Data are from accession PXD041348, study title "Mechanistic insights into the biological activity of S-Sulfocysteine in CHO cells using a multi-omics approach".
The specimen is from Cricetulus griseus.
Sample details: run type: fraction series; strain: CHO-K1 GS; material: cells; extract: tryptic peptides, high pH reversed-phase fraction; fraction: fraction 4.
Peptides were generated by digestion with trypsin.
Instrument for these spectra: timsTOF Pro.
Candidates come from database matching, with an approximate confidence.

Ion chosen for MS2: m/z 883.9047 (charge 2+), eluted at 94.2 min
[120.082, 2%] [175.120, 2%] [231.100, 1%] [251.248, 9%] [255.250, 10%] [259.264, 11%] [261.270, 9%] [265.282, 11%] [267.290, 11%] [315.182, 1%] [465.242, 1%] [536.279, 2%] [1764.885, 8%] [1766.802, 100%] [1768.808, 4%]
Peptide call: (tmtpro)-C(cam)APFFYGGC(cam)GGNR
Estimated probability: 0.90
Could also be: -
Modifications: a TMTpro tag on the N-terminus, carbamidomethylation on C1 and carbamidomethylation on C9
Chemical formula: C71[13C]7H112N20[15N]2O21S2
Calculated mass: 1765.7989 Da
Intensity explained: 59%
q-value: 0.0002
Fragment matches: 120.082 imm. F | 175.120 y1 | 465.242 b1 | 536.279 b2 | 1766.802 parent